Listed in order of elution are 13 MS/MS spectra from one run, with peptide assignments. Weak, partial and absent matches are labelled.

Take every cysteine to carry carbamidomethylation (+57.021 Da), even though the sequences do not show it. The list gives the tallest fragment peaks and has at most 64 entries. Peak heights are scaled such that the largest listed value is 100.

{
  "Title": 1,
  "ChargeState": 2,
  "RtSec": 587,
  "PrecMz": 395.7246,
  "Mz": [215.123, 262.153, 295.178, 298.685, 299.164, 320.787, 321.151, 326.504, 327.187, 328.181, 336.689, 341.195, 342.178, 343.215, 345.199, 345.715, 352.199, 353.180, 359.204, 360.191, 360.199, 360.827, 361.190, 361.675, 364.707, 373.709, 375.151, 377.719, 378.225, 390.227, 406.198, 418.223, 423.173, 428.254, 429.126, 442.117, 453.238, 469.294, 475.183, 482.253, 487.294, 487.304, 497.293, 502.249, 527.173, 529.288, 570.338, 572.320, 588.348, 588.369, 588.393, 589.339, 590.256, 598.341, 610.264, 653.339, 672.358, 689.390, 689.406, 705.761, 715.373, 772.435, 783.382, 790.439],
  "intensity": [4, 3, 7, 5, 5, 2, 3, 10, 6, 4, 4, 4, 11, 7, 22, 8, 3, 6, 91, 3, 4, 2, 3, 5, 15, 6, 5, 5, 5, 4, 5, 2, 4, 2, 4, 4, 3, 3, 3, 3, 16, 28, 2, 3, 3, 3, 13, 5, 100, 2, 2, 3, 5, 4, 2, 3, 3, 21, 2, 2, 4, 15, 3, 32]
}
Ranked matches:
1) TTTKPSR: 99%
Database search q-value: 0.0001 | From protein: T9SS C-terminal target domain-containing protein (D1632_04700, A0A3M7LCL1)
Fragment ions:
y5	588.348
y3	359.204
prec	790.439
y6++	345.199
y6	689.390
y4	487.294
y5-H2O	570.338
y3-NH3	342.178
y6-NH3++	336.689
y3-H2O	341.195
y6-NH3	672.358
y2	262.153
y4-H2O	469.294
b5	529.288

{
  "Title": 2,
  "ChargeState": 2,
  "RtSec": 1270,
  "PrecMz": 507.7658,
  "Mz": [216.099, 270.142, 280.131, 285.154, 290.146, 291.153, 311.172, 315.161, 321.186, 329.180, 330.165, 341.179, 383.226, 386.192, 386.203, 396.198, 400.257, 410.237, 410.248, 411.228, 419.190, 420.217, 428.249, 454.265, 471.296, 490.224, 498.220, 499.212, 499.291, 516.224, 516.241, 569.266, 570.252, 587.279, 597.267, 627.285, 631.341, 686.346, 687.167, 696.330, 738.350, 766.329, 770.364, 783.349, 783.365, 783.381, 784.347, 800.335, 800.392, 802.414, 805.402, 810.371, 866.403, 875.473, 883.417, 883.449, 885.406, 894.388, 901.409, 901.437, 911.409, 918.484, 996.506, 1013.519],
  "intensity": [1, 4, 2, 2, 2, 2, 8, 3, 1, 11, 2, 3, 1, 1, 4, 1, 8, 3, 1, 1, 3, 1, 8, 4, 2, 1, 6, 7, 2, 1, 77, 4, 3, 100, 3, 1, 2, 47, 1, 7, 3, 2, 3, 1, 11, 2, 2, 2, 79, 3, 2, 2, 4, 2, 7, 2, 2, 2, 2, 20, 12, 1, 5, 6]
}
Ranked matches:
1) LTNVAPEDR: 99%
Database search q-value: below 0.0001
Fragment ions:
y5	587.279
y7	800.392
y4	516.241
y6	686.346
y8	901.437
b3	329.180
y7-NH3	783.365
b4	428.249
b3-H2O	311.172
a4	400.257
y4-NH3	499.212
y8-H2O	883.417
internal TNVA	386.203
y5-H2O	569.266
y5-NH3	570.252
y3	419.190
b4-H2O	410.237
internal NVA	285.154
a5	471.296
y2	290.146
b5	499.291
internal TN	216.099
b4-NH3	411.228

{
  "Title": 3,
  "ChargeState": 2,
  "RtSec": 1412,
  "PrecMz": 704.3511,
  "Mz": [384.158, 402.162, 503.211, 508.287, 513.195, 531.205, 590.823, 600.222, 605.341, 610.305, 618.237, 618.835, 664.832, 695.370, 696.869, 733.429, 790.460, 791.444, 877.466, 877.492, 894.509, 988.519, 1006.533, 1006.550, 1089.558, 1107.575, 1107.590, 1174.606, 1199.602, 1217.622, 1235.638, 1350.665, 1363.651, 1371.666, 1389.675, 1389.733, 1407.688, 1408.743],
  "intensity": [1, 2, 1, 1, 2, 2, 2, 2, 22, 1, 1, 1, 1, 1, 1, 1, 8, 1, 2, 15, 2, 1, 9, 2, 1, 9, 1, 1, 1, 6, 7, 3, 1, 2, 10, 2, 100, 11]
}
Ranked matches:
1) NGETEFINIQDK: 90%
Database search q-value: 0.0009 | From protein: T9SS C-terminal target domain-containing protein (D1631_16285, A0A3M7TL38)
Fragment ions:
y9	1107.575
y8	1006.533
b5-H2O	513.195
b4	402.162
b5	531.205
y7	877.466
y8-H2O	988.519
b4-H2O	384.158
y10-NH3++	610.305
a5	503.211
y9-H2O	1089.558

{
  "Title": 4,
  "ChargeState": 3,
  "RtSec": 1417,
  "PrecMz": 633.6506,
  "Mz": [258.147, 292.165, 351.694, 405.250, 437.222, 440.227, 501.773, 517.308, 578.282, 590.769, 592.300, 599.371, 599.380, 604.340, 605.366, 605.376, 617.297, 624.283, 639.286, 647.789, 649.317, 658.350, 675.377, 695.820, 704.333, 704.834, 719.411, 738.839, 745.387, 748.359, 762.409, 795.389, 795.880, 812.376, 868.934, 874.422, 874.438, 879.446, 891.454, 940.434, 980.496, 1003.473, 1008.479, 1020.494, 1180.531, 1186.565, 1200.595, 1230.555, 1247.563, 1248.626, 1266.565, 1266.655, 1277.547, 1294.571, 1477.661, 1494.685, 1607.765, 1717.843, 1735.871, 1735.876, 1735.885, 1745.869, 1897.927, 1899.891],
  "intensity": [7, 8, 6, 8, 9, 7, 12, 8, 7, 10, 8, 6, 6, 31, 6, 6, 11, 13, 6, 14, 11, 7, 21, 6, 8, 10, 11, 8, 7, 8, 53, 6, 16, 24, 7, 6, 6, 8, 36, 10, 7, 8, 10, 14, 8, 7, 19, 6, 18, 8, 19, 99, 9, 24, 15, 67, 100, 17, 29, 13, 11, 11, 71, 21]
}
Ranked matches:
1) YKISLNCEESASNKQK: 99%
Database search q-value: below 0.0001
Fragment ions:
y14	1607.765
y13	1494.685
y7	762.409
y8	891.454
y5	604.340
y15	1735.871
y11	1294.571
y6	675.377
y15-H2O	1717.843
y14-NH3++	795.880
y13-NH3	1477.661
y11++	647.789
y9	1020.494
b6	719.411
b8	1008.479
y10++	590.769
y12++ isotope	704.834
y11-NH3	1277.547
y8-H2O++	437.222
y10	1180.531
y13-H2O++	738.839
y12++	704.333
b3	405.250
y9-NH3	1003.473
b2	292.165
y4	517.308
b7	879.446
b7++	440.227
y6-NH3	658.350
y7-NH3	745.387
y2-NH3	258.147
y12-NH3++	695.820
b11-H2O++	639.286
b5	605.366
y8-NH3	874.422
y14-H2O++	795.389
b6-NH3++	351.694

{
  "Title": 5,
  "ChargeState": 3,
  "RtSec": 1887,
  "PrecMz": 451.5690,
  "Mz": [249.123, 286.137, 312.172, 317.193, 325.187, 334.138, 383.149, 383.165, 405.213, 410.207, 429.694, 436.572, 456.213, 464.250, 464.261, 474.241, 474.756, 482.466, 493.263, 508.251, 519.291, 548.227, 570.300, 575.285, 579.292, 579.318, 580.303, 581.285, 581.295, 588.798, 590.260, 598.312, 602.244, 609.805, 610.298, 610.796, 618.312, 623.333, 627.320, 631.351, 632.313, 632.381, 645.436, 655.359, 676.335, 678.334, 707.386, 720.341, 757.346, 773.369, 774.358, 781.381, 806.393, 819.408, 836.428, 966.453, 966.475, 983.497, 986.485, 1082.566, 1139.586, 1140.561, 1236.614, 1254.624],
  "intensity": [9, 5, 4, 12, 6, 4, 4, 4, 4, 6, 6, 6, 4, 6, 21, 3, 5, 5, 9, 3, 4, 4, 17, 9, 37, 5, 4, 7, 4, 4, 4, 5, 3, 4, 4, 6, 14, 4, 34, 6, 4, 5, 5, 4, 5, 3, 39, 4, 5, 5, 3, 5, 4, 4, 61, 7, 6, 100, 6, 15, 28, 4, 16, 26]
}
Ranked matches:
1) VNGVFEKDFAAR: 99%
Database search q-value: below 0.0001
Fragment ions:
y8	983.497
y7	836.428
y6	707.386
y5	579.292
y11++	627.320
y10	1139.586
y4	464.261
y10++	570.300
y11-NH3	1236.614
y9	1082.566
y11-H2O++	618.312
y3	317.193
b11-NH3++	581.285
y8-NH3	966.475
y7-NH3++	410.207
internal FEK	405.213
y7-NH3	819.408

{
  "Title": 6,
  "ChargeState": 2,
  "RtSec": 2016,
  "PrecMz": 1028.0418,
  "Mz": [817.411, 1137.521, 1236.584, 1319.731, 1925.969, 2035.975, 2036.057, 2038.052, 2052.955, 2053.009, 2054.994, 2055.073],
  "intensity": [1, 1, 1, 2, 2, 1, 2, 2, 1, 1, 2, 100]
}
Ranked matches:
1) GNLYCKPSVTIEIYNRK: 60%
Fragment ions:
prec	2055.073
y11	1319.731

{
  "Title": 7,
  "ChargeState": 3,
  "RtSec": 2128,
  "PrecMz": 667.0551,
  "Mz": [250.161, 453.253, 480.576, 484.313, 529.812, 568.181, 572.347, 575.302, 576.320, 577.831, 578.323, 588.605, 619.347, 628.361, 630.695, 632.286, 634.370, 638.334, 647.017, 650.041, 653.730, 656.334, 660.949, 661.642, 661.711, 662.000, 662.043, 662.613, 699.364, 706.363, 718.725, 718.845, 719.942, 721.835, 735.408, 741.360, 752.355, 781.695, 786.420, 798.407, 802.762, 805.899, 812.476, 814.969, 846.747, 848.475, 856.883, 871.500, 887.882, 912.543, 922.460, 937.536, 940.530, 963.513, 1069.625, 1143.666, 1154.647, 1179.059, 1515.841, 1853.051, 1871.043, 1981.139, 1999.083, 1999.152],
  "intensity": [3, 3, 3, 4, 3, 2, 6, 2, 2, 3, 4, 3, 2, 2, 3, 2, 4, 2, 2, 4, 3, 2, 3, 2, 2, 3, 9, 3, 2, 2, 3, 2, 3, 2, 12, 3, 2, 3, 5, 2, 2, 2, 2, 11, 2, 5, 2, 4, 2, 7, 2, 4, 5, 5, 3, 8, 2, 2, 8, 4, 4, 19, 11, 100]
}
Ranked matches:
1) KEIISQLEKGQVLEGTVK: 90%
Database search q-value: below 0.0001 | From protein: Small ribosomal subunit protein bS1 (D1631_12990, A0A3M7L991)
Fragment ions:
prec	1999.152
y15++	814.969
y14	1515.841
y17	1871.043
y16++	871.500
b17	1853.051
b4	484.313
b9	1069.625
y10++	529.812
y6-H2O	628.361
b11-NH3++	619.347
b7	812.476

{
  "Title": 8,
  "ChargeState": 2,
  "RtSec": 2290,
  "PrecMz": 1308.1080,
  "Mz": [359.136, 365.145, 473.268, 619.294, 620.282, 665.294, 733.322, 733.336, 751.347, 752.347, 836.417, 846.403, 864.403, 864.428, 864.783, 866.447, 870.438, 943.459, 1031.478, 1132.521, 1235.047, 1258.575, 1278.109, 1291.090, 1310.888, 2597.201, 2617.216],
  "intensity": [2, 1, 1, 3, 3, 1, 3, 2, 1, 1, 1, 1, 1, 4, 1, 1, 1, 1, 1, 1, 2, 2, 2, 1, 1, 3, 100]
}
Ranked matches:
1) SLYHYSIPYACQTGQINPCTNK: 90%
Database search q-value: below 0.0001 | From protein: Uncharacterized protein (D1632_17050, A0A3M7L5L1)
Fragment ions:
b7	864.428
y5	619.294
b21++	1235.047
y6	733.336
b8-H2O	943.459
y10	1132.521
y9	1031.478
b6	751.347
y7	846.403

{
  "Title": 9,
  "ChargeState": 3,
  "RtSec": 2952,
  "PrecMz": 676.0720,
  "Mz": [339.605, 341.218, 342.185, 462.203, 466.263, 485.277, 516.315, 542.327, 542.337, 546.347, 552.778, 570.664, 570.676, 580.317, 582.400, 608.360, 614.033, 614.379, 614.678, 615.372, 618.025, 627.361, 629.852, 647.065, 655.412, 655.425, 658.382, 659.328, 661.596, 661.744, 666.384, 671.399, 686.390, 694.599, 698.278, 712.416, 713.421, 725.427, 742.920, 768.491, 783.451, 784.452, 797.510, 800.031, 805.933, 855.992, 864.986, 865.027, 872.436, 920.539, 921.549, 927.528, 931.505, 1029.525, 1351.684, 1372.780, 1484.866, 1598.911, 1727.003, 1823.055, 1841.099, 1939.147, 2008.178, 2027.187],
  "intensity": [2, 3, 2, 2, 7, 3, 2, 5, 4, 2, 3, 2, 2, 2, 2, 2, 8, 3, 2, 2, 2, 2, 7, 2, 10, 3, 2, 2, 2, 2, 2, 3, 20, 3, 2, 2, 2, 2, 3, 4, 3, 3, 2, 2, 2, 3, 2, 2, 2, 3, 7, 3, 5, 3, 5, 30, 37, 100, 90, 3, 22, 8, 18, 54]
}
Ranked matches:
1) SVIKNIIVLDMAGREVLR: 99%
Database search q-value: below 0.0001 | From protein: T9SS C-terminal target domain-containing protein (D1632_11970, A0A3M7L6I6)
Fragment ions:
y14	1598.911
y15	1727.003
y13	1484.866
y12++	686.390
b6	655.412
y16+++	614.033
y17	1939.147
y11++	629.852
y8++	466.263
b5	542.327
y8	931.505
b7	768.491
y16-NH3	1823.055
y16++	920.539
internal NII	341.218
y9-NH3	1029.525
y7-NH3	783.451
y13++	742.920
y6-NH3	712.416
y10++	580.317
y4	516.315

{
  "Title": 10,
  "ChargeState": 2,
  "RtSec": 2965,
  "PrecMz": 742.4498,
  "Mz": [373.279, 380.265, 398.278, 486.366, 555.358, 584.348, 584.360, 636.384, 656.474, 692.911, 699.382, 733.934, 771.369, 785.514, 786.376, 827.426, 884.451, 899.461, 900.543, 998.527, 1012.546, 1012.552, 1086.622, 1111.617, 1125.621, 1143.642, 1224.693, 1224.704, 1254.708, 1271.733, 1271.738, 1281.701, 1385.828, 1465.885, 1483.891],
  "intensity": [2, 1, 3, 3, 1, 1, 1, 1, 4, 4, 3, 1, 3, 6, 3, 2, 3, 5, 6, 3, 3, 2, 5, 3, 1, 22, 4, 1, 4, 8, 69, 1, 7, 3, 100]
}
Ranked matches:
1) VIKGWDEGILLLK: 99%
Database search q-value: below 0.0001
Fragment ions:
prec	1483.891
y11	1271.738
y10	1143.642
y8	900.543
y7	785.514
y9	1086.622
y12++	692.911
b11	1224.693
y11-NH3	1254.708
y6	656.474
b6	699.382
y4	486.366
b9	998.527
b10	1111.617
b4	398.278
y3	373.279
prec-NH3++	733.934
b4-H2O	380.265
y10-H2O	1125.621
b5	584.360

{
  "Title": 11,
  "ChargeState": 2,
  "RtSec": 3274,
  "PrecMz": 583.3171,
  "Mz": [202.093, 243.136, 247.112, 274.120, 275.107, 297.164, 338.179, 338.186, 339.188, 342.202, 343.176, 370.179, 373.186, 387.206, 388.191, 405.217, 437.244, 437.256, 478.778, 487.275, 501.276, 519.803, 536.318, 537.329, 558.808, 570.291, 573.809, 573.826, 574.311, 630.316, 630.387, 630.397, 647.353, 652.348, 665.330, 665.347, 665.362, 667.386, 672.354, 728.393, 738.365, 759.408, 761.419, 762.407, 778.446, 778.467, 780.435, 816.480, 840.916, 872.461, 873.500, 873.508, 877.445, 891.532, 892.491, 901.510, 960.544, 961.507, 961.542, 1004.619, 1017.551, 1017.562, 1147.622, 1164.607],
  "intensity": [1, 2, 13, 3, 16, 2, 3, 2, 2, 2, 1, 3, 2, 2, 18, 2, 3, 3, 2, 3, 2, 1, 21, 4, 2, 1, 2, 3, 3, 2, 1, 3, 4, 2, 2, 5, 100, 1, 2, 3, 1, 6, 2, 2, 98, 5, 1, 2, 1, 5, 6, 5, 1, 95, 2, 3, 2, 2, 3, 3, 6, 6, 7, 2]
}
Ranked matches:
1) FGSGWAWLIK isolated at M+1: 85%
Fragment ions:
y7	873.500
y9	1017.551
b3-H2O	274.120
prec-NH3++	574.311
y5	630.397
y8 isotope	961.542
y7++	437.256
y6	816.480
y8	960.544
prec-H2O++	573.809
Apparently also in the isolation window: CILLEVVYR, charge 2, m/z 582.82; its peaks: y2 338.186, b3 387.206, y4 536.318, y5 665.362, y6 778.446, y7 891.532, y8 1004.619

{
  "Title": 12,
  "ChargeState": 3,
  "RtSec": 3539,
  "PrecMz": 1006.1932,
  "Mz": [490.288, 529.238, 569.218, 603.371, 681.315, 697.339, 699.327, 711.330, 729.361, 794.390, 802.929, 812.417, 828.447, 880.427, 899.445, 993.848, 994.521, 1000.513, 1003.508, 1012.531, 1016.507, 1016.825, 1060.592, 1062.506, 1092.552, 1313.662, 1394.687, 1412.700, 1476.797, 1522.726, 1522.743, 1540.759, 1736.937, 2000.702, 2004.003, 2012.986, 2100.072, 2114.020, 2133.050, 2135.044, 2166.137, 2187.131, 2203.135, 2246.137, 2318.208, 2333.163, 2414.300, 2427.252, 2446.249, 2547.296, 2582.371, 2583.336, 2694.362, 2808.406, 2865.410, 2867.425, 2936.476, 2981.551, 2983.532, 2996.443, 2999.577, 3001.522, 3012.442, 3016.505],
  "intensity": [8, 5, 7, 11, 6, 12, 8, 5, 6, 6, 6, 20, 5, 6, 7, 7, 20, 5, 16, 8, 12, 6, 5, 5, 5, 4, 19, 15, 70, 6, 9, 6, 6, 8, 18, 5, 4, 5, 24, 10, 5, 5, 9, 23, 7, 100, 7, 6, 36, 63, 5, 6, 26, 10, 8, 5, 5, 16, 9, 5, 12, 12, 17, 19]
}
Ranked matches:
1) QQEAEIISIANNTQPATFENTIITLEK: 90%
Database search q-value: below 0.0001 | From protein: Dipeptidyl carboxypeptidase (D1632_05040, A0A3M7LCQ5)
Fragment ions:
y13	1476.797
b9-H2O	994.521
b7	812.417
b13-H2O	1394.687
b13	1412.700
y5	603.371
b14-H2O	1522.743
b9	1012.531
y4	490.288
b6	699.327
b8	899.445
y21	2318.208
b5-NH3	569.218
y22-NH3	2414.300
b6-H2O	681.315
y14++	802.929
b14	1540.759
y9	1060.592
prec-NH3+++	1000.513
y20-H2O	2187.131
y19-H2O	2100.072

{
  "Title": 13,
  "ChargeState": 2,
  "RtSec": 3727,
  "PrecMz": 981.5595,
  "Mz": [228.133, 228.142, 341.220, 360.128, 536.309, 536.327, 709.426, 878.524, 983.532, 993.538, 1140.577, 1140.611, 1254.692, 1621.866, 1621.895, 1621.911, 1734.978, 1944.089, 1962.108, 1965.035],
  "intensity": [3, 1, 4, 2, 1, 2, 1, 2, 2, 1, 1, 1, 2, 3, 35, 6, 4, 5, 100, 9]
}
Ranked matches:
1) NLIPSALLFDKVDTFIR: 90%
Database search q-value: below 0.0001
Fragment ions:
prec	1962.108
y14	1621.895
b3	341.220
y15	1734.978
b2	228.133
y4	536.327
y7	878.524
y9	1140.611
y8	993.538
b7	709.426

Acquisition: Species of origin: Chryseobacterium nematophagum. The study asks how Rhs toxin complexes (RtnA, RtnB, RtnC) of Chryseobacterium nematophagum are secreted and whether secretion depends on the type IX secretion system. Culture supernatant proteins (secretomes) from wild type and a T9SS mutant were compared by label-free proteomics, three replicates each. The proteins were cleaved with trypsin. Data acquired on timsTOF HT.